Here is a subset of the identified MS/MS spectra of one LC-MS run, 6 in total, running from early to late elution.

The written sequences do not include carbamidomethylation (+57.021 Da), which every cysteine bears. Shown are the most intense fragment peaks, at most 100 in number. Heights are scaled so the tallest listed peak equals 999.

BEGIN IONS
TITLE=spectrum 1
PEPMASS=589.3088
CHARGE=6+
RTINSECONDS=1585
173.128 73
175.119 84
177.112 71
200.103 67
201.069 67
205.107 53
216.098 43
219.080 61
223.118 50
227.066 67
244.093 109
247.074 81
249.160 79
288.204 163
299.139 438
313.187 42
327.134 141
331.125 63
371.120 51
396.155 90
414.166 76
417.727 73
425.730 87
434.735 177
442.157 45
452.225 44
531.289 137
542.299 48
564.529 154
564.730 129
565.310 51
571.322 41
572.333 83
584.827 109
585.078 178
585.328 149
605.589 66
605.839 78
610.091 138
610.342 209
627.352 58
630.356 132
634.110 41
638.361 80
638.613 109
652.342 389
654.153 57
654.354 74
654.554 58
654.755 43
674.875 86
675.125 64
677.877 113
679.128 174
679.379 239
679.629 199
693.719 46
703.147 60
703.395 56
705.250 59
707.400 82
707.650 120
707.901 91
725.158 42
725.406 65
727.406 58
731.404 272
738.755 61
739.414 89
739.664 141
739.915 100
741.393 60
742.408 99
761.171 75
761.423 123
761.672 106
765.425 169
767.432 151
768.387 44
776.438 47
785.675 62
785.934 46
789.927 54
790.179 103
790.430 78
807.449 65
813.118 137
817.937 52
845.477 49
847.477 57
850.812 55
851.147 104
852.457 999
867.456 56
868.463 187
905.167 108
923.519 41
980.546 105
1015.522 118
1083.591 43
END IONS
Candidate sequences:
1. MDQDSGAIYLHSVYRNVKVTGISKHTVNELR [99%]
Modified residues: none
Error: -0.2 ppm
Backbone bonds with an ion: 16 of 30
Peaks accounted for: 175.119 [y1], 288.204 [y2], 531.289 [y4], 630.356 [y5], 731.404 [y6], 868.463 [y7], 434.735 [y7++], 1083.591 [y9], 542.299 [y9++], 627.352 [y11++], 677.877 [y12++], 727.406 [y13++], 767.432 [y20+++], 813.118 [y21+++], 850.812 [y22+++], 905.167 [y23+++], 247.074 [b2], 705.250 [b7], 425.730 [y7-H2O++], 219.080 [a2], 216.098 [internal-SGA], 331.125 [internal-QDS], 452.225 [internal-HTVN], 851.147 [y22+++ isotope]

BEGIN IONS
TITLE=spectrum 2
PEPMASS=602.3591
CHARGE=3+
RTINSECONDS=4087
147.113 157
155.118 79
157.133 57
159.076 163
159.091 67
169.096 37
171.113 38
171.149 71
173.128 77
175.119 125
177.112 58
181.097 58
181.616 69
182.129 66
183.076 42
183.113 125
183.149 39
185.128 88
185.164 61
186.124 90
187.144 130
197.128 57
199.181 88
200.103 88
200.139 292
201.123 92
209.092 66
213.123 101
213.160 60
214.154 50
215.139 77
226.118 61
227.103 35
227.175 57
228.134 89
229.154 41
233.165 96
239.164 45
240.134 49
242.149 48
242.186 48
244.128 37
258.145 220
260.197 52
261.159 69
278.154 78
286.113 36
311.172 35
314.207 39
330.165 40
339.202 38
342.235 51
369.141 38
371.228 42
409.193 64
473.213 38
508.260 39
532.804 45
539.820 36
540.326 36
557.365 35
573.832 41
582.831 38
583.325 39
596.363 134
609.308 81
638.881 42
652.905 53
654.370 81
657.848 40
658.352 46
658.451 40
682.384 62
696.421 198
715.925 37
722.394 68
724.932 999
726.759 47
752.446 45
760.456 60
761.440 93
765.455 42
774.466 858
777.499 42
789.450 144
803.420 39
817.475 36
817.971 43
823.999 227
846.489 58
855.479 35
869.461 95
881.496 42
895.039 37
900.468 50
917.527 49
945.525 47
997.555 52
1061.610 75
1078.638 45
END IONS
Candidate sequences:
1. SAVVGSIITSLGILRYR [99%]
Modified residues: none
Error: -0.9 ppm
Backbone bonds with an ion: 8 of 16
Organism: Drosophila melanogaster
Peaks accounted for: 175.119 [y1], 1078.638 [y9], 539.820 [y9++], 596.363 [y10++], 652.905 [y11++], 696.421 [y12++], 724.932 [y13++], 774.466 [y14++], 823.999 [y15++], 159.076 [b2], 258.145 [b3], 1061.610 [y9-NH3], 715.925 [y13-H2O++], 765.455 [y14-H2O++], 240.134 [b3-H2O], 339.202 [b4-H2O], 226.118 [internal-VGS-H2O], 244.128 [internal-VGS], 314.207 [internal-SII], 371.228 [internal-GSII], 540.326 [y9++ isotope]
Apparently also in the isolation window: QVLLRPCSKVIIKFLTVMMK [z=4] - 147.113 [y1], 228.134 [b2], 278.154 [y2], 409.193 [y3], 508.260 [y4], 609.308 [y5], 722.394 [y6], 869.461 [y7], 997.555 [y8]

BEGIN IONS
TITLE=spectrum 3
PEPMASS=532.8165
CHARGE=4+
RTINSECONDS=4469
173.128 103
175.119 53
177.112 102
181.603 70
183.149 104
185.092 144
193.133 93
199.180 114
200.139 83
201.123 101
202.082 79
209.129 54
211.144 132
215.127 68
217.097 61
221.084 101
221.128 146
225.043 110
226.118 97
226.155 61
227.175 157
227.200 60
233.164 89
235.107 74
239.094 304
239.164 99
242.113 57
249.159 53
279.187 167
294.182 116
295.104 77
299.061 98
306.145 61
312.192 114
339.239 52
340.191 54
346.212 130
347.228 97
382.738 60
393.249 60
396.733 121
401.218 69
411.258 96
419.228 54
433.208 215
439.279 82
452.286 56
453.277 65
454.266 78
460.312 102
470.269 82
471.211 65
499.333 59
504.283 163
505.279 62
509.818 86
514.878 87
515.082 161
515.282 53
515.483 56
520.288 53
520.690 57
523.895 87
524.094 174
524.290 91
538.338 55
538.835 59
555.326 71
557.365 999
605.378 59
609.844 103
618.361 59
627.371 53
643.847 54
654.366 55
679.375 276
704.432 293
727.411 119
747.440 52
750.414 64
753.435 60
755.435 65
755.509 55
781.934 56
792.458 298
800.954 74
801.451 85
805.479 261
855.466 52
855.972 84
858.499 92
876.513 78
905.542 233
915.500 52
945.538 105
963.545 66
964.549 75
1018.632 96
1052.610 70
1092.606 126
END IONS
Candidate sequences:
1. LPKDPQILLFSATFPLTVK [99%]
Modified residues: none
Error: +1.2 ppm
Backbone bonds with an ion: 14 of 18
Organism: Drosophila melanogaster
Peaks accounted for: 347.228 [y3], 460.312 [y4], 557.365 [y5], 279.187 [y5++], 704.432 [y6], 805.479 [y7], 876.513 [y8], 963.545 [y9], 211.144 [b2], 339.239 [b3], 454.266 [b4], 679.375 [b6], 340.191 [b6++], 792.458 [b7], 396.733 [b7++], 905.542 [b8], 453.277 [b8++], 1018.632 [b9], 509.818 [b9++], 858.499 [y8-H2O], 945.538 [y9-H2O], 1092.606 [y10-H2O], 193.133 [b2-H2O], 183.149 [a2], 294.182 [internal-PLT-H2O], 306.145 [internal-FSA], 312.192 [internal-PLT], 411.258 [internal-PLTV], 419.228 [internal-LFSA], 452.286 [internal-PQIL], 964.549 [y9 isotope]

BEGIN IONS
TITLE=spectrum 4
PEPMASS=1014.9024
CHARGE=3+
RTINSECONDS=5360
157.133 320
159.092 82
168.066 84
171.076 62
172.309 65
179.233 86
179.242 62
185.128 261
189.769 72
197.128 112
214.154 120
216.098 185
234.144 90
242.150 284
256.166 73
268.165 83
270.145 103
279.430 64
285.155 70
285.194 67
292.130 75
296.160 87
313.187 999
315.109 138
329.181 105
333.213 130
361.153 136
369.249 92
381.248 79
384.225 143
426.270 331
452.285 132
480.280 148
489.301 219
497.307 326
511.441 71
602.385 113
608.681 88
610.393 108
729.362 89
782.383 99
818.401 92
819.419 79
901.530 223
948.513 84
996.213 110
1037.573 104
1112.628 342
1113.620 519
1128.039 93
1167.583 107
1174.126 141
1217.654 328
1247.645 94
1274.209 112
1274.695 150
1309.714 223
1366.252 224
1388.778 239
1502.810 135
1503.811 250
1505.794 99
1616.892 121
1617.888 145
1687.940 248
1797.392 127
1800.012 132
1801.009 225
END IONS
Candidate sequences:
1. AIQLAISCLSSVLAIDFKPNGIEIGVVSK [90%]
Modified residues: only the fixed ones
Error: +0.6 ppm
Backbone bonds with an ion: 13 of 28
Organism: Drosophila melanogaster
Peaks accounted for: 234.144 [y2], 333.213 [y3], 489.301 [y5], 602.385 [y6], 901.530 [y9], 1112.628 [y11], 1502.810 [y14], 1800.012 [y17], 185.128 [b2], 313.187 [b3], 426.270 [b4], 497.307 [b5], 610.393 [b6], 296.160 [b3-NH3], 480.280 [b5-NH3], 157.133 [a2], 285.194 [a3], 256.166 [internal-GVV], 285.155 [internal-NGI], 361.153 [internal-ISC], 369.249 [internal-IGVV], 1801.009 [y17 isotope]

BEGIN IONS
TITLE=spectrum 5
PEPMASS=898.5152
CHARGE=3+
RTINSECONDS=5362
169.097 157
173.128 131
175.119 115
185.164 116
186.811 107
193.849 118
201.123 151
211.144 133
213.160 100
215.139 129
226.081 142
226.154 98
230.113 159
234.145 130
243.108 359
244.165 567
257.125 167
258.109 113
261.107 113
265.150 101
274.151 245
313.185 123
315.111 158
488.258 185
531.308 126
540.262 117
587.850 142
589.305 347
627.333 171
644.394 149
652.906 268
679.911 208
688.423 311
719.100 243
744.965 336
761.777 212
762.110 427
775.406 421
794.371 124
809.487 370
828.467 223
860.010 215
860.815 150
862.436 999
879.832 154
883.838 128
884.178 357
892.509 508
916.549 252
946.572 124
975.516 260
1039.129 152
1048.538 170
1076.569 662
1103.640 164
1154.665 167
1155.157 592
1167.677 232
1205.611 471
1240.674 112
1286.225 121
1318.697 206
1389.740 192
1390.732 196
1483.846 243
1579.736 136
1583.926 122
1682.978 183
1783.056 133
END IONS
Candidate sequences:
1. LPAEERRLLLLAIETLSSVTGAQGR [99%]
Modified residues: none
Error: +0.1 ppm
Backbone bonds with an ion: 14 of 24
Peaks accounted for: 175.119 [y1], 488.258 [y5], 589.305 [y6], 775.406 [y8], 862.436 [y9], 975.516 [y10], 1076.569 [y11], 1205.611 [y12], 1318.697 [y13], 1389.740 [y14], 828.467 [y23+++], 860.815 [y24+++], 211.144 [b2], 540.262 [b5], 652.906 [b11++], 688.423 [b12++], 744.965 [b13++], 809.487 [b14++], 860.010 [b15++], 916.549 [b16++], 1103.640 [b20++], 1167.677 [b22++], 531.308 [b9-NH3++], 587.850 [b10-NH3++], 644.394 [b11-NH3++], 679.911 [b12-NH3++], 892.509 [precursor-H2O+++], 169.097 [internal-PA], 173.128 [internal-LS-CO], 201.123 [internal-LS], 215.139 [internal-TL], 230.113 [internal-TGA], 257.125 [internal-GAQ], 1390.732 [y14 isotope]

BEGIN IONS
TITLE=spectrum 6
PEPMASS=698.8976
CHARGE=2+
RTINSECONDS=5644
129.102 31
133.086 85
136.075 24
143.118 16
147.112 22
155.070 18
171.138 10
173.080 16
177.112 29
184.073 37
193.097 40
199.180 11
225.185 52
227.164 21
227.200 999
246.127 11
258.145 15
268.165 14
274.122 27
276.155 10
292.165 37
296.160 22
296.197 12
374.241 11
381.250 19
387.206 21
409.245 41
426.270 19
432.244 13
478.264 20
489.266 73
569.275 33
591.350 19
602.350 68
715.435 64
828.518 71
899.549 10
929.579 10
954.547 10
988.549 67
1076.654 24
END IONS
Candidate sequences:
1. (pyro)-QAILCLLLGGVEK [99%]
Modified residues: cyclisation to pyroglutamate on the N-terminus
Error: +0.8 ppm
Backbone bonds with an ion: 9 of 12
Organism: Drosophila melanogaster
Peaks accounted for: 147.112 [y1], 276.155 [y2], 432.244 [y4], 489.266 [y5], 602.350 [y6], 715.435 [y7], 828.518 [y8], 988.549 [y9], 296.160 [b3], 409.245 [b4], 569.275 [b5], 129.102 [y1-H2O], 258.145 [y2-H2O], 268.165 [a3], 381.250 [a4], 387.206 [internal-ILC]

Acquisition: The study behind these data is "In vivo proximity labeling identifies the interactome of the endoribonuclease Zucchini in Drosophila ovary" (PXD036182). The sample is from Drosophila melanogaster. Recorded for this sample: material: ovary; genotype: transgenic Zucchini-TurboID; treatment: bait: Zucchini-TurboID; extract: streptavidin-enriched biotinylated peptides. Digestion enzyme: trypsin. Spectra were acquired by HCD fragmentation; the instrument was Orbitrap Eclipse.